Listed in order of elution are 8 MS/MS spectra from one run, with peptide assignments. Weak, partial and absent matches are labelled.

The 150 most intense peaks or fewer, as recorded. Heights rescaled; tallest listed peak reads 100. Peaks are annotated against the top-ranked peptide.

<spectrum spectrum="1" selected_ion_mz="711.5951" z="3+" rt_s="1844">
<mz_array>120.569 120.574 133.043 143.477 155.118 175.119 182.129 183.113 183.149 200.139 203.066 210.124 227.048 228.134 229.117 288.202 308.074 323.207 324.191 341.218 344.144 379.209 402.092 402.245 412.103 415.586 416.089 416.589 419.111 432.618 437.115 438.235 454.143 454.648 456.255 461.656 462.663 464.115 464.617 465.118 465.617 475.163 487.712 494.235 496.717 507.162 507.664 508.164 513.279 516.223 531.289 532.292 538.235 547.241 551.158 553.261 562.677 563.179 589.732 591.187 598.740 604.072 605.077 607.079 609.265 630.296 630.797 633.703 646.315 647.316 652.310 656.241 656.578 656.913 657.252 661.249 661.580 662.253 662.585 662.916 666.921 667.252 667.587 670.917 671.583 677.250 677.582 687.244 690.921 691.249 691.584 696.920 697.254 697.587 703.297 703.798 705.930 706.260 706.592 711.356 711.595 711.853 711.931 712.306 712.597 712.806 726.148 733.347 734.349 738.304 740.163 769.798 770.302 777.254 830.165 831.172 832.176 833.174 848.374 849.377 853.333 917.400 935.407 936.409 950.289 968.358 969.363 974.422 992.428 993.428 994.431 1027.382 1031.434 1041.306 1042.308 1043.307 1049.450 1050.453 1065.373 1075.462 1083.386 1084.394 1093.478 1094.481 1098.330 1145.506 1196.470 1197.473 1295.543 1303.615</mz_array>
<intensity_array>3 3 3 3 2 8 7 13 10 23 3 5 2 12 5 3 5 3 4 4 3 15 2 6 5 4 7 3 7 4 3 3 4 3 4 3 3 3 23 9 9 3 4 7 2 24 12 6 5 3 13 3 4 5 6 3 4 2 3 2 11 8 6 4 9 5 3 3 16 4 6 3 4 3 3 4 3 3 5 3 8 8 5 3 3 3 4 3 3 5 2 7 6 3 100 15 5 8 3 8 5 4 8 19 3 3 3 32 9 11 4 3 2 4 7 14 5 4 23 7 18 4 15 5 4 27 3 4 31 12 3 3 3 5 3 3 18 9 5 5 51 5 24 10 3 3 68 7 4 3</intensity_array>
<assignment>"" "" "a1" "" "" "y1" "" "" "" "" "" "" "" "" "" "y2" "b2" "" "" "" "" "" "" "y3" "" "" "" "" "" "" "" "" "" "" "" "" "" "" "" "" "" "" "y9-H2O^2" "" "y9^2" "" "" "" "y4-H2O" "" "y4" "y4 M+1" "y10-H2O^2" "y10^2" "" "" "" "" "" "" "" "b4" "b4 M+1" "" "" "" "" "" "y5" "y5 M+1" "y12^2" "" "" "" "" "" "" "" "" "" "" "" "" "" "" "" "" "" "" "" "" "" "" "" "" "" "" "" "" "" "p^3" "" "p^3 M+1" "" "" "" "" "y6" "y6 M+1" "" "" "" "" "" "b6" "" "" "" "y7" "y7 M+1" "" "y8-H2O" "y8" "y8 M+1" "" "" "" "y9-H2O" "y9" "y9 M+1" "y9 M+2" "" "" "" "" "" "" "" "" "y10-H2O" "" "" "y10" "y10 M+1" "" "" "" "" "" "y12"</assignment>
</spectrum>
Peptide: C[Carbamidomethyl]M[Oxidation]ENPEPITGSDSDENLR with an iron(III) ion in place of three protons (+52.911 Da) (unlocalised)
Conf.: 0.90
Close rivals: none close

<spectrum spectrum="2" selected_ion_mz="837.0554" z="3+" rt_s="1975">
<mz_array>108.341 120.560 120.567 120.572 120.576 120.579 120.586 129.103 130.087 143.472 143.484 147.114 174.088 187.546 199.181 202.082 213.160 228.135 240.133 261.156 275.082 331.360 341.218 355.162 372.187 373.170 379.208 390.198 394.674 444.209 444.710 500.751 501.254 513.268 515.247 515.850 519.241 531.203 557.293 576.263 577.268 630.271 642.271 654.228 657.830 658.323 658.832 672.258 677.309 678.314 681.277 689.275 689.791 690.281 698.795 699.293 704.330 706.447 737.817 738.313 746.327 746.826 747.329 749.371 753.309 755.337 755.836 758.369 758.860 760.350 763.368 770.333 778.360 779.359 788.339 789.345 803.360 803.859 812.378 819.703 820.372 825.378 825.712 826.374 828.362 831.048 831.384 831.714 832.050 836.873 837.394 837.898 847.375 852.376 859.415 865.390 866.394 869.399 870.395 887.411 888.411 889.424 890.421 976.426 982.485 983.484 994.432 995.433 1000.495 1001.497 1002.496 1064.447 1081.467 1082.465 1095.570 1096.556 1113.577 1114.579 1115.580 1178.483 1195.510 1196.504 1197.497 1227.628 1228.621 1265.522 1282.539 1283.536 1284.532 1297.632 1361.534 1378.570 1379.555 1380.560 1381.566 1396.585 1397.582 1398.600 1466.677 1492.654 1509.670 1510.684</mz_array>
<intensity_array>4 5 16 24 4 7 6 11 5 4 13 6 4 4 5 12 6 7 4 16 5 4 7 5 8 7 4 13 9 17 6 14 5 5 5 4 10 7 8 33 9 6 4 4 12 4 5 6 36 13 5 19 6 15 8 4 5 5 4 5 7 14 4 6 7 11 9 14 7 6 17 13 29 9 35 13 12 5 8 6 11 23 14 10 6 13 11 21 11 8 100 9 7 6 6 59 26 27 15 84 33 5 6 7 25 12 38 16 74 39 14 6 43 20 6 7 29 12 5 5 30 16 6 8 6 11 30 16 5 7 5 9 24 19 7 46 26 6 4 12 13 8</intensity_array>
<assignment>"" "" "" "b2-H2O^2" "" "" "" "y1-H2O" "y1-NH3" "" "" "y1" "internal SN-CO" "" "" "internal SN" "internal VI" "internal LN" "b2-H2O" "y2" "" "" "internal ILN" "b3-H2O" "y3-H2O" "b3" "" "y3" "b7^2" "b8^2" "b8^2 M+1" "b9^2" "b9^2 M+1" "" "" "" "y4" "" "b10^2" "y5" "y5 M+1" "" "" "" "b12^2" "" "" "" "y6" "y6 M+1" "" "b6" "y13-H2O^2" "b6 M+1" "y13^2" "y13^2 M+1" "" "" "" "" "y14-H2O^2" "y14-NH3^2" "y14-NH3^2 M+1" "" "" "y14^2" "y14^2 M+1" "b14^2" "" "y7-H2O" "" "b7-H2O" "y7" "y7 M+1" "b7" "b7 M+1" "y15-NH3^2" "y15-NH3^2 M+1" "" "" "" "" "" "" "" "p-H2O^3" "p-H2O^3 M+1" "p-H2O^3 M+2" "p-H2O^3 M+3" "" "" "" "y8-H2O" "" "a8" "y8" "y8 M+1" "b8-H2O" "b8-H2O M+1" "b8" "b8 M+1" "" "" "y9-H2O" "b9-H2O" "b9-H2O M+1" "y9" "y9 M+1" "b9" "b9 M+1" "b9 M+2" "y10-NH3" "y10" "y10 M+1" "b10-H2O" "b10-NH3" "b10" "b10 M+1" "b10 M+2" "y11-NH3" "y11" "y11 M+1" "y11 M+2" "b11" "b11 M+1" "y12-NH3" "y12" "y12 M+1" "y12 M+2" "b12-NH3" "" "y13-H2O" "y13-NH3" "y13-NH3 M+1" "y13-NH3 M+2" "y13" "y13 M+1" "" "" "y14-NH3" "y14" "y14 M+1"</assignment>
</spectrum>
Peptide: [Acetyl]-SKDSNDVVILNSNSESTTGEENK
Conf.: 0.35
Close rivals: SK[Acetyl]DSNDVVILNSNSESTTGEENK 0.15

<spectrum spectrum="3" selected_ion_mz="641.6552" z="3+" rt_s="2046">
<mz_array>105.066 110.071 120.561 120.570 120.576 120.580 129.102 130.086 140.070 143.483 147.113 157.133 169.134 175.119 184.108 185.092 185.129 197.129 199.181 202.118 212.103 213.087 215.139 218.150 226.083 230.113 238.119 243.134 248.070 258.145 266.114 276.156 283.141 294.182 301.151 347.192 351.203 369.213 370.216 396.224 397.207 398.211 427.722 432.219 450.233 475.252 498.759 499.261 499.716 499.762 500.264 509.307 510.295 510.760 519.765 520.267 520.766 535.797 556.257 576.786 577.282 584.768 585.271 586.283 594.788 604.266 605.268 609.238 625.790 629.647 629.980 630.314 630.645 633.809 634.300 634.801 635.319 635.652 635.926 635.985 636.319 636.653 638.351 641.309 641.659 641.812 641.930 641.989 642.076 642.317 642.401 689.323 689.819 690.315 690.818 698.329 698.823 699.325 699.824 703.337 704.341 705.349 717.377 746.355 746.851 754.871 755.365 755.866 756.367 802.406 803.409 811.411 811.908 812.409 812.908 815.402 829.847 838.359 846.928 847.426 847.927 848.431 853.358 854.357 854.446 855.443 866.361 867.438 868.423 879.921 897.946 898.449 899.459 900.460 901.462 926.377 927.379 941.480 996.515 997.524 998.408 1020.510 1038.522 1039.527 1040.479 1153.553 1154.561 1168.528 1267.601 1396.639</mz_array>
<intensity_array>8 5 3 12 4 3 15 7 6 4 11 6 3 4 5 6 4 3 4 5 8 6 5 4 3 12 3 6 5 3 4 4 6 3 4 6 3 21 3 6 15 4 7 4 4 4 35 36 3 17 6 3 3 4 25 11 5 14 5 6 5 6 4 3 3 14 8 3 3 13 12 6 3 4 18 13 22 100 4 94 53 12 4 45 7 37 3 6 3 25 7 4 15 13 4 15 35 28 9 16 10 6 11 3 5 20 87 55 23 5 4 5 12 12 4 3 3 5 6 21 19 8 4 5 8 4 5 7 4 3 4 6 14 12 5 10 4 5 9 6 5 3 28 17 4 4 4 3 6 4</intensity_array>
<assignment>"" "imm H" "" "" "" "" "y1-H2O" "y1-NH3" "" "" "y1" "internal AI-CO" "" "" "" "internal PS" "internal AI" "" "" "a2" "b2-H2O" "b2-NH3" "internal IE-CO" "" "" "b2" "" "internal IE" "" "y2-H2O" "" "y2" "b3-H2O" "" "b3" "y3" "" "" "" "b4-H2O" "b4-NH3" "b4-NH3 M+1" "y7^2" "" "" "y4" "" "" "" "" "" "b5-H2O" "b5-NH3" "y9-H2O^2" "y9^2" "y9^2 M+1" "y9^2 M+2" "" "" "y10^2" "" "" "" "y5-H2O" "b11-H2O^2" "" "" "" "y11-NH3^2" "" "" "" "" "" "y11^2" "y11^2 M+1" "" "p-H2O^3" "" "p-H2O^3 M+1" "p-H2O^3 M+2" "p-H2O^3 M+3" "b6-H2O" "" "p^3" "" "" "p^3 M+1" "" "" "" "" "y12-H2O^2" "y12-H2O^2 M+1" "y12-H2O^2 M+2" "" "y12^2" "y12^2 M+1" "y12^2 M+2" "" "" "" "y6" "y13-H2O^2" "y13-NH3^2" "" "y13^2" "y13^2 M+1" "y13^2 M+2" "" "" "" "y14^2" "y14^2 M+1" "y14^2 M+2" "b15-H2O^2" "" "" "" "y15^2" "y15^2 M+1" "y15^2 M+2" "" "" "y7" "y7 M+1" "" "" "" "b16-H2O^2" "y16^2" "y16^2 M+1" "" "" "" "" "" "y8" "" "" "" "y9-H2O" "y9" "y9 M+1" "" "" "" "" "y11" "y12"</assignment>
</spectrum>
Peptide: QTAIIEN[Deamidated]NPSHLEQAEK
Conf.: 0.60
Close rivals: QTAIIENN[Deamidated]PSHLEQAEK 0.35

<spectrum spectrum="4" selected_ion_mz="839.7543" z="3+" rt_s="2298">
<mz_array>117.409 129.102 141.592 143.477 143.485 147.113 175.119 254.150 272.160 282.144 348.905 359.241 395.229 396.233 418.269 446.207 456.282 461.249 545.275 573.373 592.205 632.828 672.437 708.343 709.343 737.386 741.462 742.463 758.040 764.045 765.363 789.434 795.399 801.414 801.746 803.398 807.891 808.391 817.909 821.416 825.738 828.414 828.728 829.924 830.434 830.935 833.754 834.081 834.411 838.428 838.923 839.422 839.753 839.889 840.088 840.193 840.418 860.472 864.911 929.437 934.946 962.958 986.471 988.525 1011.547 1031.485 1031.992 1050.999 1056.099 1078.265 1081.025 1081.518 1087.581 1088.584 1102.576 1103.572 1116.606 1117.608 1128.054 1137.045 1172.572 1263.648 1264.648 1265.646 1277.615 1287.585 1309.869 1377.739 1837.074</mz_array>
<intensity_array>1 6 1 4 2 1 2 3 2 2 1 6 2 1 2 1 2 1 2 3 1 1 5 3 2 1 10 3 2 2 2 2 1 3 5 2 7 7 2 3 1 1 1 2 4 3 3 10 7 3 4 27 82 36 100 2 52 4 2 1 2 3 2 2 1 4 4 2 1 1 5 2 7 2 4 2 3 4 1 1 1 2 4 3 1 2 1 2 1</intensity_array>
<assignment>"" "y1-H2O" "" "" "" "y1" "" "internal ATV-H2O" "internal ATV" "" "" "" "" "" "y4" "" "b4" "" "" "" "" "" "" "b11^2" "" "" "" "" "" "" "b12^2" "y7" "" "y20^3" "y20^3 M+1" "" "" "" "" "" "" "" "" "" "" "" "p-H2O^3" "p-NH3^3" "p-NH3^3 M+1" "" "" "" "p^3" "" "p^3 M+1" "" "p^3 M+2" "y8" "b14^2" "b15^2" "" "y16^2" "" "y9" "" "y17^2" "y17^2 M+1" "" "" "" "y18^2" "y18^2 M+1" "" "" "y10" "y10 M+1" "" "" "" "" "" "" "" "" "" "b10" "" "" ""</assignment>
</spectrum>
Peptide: DLKVHSEEYE[Carbamidomethyl]KNQAEIEATVK
Conf.: 0.20
Close rivals: DLKVHSE[Carbamidomethyl]EYEKNQAEIEATVK 0.20; DLKVHSEE[Carbamidomethyl]YEKNQAEIEATVK 0.20; DLKVH[Carbamidomethyl]SEEYEKNQAEIEATVK 0.05

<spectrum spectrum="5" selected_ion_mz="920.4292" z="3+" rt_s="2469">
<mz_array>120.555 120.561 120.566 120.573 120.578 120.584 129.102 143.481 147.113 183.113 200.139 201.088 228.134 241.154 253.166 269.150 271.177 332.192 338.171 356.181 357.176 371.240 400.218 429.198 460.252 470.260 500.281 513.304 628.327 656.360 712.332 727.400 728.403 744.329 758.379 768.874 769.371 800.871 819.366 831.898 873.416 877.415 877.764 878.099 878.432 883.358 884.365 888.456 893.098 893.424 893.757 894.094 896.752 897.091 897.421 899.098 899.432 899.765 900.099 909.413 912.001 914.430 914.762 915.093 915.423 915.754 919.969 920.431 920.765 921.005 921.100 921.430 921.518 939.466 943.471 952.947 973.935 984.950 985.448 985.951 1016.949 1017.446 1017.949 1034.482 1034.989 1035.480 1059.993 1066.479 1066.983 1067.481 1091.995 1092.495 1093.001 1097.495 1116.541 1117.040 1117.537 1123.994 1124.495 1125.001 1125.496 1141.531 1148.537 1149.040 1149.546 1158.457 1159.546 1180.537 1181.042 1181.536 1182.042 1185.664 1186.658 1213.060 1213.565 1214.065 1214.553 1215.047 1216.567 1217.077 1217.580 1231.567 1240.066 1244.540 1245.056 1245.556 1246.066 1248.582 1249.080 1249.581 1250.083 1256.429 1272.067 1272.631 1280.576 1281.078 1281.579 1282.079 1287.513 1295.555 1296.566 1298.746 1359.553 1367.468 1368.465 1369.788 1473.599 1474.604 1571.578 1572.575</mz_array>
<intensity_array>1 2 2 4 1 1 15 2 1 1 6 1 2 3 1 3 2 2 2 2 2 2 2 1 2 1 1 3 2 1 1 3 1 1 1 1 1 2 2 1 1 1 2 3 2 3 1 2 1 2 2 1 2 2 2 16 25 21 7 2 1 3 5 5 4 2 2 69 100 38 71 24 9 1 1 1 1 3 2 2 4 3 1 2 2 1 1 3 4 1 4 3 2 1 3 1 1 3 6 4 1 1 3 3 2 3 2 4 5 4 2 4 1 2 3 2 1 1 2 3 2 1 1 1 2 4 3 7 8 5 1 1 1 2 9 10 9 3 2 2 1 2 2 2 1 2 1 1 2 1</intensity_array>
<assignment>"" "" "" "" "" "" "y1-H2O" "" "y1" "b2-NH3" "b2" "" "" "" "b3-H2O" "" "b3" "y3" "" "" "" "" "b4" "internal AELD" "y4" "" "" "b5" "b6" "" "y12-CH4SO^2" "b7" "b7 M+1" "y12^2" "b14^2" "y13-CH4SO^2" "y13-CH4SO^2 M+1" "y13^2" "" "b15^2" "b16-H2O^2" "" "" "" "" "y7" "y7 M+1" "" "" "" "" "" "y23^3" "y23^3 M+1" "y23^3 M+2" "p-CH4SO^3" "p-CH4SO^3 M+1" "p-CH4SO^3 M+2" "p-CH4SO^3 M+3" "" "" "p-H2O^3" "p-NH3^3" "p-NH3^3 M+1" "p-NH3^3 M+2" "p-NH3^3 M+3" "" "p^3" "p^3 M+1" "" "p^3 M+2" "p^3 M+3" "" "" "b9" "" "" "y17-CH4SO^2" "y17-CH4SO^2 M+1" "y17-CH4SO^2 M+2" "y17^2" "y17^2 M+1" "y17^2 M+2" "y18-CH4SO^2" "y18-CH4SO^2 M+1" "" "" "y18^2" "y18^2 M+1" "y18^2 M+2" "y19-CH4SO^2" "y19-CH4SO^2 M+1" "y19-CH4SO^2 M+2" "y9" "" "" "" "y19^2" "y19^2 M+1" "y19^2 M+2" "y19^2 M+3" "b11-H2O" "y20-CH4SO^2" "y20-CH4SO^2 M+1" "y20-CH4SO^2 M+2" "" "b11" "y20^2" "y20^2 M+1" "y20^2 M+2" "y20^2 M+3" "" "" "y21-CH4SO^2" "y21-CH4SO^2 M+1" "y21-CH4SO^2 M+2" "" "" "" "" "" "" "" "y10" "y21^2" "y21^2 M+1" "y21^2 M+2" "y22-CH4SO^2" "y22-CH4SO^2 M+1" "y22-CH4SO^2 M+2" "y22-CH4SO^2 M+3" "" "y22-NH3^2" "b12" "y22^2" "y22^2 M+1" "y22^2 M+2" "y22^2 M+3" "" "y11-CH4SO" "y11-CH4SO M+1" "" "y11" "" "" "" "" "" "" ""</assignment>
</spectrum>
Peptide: AKAELDVSESELKDM[Oxidation]TIMM[Dioxidation]EQGQK
Conf.: 0.55
Close rivals: AKAELDVSESELKDM[Oxidation]TIM[Dioxidation]MEQGQK 0.35

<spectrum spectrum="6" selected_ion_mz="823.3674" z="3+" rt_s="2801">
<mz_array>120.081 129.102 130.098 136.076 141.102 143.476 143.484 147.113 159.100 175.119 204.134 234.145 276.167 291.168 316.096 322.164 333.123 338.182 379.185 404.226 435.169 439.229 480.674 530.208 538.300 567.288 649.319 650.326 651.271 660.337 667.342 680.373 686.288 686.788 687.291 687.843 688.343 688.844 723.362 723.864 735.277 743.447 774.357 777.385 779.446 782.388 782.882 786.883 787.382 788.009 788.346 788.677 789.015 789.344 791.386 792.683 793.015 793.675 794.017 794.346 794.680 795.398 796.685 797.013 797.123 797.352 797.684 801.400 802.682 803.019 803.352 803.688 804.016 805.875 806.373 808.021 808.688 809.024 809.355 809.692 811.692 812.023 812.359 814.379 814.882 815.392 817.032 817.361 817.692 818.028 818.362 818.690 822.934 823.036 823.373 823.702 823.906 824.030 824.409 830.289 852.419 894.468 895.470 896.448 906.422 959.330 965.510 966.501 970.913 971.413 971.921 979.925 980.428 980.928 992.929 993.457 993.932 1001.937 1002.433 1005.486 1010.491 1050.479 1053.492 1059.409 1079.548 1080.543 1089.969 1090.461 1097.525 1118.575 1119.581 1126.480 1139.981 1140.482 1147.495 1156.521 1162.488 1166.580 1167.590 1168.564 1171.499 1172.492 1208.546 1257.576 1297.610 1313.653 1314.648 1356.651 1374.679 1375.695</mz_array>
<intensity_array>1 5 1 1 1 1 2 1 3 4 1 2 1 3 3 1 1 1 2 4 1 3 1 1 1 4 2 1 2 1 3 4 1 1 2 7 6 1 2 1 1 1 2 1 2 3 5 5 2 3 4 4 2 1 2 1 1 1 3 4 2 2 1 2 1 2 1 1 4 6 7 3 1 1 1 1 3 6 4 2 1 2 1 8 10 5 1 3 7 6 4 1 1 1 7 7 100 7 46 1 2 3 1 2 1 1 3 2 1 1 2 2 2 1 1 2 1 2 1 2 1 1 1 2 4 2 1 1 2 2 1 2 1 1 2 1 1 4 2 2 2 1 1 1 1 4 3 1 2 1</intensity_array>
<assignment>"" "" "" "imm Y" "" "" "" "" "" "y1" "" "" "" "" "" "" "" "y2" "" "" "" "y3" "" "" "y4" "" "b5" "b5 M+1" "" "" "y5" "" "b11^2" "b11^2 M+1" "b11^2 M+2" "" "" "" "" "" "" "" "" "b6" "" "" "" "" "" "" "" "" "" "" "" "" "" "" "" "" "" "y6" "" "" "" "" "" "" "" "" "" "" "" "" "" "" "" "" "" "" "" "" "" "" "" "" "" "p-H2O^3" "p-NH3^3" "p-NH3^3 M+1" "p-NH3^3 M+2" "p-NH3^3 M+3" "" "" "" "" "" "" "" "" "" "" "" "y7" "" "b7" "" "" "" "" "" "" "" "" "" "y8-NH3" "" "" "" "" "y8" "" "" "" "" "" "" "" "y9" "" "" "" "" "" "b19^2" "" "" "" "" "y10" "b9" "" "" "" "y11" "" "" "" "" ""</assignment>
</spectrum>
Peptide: KYELDQEVIEASNTQEVTYR with an iron(III) ion in place of three protons (+52.911 Da) (unlocalised)
Conf.: 0.90
Close rivals: none close

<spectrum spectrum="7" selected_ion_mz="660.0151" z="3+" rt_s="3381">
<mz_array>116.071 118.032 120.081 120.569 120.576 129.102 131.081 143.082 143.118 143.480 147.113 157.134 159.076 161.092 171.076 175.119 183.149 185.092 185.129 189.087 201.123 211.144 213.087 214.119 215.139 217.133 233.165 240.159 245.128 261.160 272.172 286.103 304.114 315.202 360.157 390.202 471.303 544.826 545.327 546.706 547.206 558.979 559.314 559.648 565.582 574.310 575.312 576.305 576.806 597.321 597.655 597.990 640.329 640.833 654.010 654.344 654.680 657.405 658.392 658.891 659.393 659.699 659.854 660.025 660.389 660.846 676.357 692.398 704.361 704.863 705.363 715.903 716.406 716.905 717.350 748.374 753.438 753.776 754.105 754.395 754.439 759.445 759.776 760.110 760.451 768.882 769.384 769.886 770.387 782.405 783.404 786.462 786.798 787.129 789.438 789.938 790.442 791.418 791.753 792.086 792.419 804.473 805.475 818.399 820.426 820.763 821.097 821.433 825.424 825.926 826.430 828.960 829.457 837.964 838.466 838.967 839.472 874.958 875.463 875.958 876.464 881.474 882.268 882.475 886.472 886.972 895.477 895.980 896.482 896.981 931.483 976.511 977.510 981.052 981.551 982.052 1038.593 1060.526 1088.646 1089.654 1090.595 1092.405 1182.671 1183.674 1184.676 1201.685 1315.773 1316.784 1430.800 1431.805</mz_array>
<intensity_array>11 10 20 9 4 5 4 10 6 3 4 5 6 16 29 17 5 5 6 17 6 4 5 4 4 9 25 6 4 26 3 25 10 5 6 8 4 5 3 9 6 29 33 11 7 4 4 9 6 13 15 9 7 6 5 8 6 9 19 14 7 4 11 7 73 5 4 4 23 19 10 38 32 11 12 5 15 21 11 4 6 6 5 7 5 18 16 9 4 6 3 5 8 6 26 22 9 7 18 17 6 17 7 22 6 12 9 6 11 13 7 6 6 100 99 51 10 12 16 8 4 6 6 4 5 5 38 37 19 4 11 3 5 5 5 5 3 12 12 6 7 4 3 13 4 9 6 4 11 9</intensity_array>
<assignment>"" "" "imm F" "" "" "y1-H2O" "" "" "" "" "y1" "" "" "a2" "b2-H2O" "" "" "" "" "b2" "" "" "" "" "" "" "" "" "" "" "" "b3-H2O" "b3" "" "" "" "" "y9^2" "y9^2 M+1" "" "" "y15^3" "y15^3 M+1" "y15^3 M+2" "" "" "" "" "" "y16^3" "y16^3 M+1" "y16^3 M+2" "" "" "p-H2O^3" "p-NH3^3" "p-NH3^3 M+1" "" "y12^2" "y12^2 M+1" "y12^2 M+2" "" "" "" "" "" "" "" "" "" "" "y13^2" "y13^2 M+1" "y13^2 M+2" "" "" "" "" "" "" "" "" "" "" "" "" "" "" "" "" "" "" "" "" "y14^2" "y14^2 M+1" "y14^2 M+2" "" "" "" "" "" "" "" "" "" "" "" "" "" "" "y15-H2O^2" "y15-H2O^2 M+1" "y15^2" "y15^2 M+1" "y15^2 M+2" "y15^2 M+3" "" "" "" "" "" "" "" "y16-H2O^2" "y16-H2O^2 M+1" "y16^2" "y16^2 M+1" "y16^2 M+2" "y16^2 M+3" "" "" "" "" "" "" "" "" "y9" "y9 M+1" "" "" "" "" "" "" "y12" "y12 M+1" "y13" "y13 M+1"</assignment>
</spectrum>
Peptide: STDPFDGGIKFS[Formyl]VRPAKK
Conf.: 0.15
Close rivals: STDPFDGGIK[Formyl]FSVRPAKK 0.15

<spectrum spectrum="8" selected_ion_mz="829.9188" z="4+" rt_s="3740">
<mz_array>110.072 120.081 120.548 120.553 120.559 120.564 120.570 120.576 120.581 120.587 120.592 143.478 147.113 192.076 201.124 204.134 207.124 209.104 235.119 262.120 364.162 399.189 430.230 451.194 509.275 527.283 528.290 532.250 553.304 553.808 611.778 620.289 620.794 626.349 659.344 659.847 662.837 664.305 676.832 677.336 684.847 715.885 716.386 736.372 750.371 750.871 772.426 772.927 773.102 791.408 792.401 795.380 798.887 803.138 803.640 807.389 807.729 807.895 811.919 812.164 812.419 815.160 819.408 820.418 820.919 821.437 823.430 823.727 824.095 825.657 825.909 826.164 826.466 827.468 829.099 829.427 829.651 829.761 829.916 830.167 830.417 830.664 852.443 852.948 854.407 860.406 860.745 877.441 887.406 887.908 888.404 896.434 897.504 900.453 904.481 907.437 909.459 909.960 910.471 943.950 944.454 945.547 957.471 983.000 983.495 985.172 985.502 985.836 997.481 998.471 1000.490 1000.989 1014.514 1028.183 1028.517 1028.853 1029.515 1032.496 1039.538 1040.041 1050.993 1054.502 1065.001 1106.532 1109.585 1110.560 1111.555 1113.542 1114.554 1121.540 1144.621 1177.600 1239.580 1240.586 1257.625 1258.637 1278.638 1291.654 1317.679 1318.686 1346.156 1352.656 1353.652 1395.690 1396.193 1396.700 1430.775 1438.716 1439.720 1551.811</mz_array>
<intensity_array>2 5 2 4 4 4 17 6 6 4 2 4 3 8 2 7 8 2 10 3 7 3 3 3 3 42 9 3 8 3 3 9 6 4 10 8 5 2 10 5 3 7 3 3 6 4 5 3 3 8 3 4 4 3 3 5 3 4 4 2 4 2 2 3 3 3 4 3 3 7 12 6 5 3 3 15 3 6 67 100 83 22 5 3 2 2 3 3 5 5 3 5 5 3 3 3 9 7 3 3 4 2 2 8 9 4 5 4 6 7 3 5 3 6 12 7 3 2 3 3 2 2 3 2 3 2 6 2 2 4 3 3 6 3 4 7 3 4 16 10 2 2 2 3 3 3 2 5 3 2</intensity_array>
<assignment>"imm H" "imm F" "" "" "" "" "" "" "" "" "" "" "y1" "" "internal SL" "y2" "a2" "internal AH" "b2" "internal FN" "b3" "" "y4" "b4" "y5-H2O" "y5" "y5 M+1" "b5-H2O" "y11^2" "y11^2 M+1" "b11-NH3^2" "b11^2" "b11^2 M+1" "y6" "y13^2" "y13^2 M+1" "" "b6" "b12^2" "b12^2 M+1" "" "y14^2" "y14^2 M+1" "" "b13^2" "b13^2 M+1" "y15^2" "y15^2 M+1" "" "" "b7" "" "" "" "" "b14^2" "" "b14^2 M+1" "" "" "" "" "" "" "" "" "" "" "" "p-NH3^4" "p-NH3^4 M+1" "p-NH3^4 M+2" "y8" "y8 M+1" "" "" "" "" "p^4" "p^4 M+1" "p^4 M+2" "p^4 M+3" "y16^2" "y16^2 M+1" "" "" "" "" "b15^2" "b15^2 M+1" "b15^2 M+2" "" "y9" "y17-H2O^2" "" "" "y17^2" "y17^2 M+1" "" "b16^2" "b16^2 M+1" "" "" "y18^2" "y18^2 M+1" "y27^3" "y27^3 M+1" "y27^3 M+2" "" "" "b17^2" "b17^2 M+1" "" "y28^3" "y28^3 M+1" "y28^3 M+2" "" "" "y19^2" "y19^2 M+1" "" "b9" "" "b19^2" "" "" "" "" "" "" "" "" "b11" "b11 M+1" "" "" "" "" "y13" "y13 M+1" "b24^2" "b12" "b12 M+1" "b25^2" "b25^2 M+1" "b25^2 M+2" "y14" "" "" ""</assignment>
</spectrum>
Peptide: [Delta:H(2)C(2)]-AHESVNKDFGQIFNC[Carbamidomethyl]LLPDAHASLVPPEGK
Conf.: 0.75
Close rivals: none close

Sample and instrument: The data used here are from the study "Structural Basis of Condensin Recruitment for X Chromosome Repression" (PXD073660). Sampled organism(s): Caenorhabditis elegans. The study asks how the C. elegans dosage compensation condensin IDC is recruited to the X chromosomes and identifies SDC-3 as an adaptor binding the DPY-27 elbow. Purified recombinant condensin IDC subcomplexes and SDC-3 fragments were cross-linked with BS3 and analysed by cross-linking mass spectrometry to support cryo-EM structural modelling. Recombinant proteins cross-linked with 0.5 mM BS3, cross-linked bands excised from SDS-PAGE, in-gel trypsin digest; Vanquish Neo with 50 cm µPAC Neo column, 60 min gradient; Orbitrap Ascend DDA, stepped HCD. The protein sample was treated with trypsin for digestion. These spectra were measured on Orbitrap Ascend.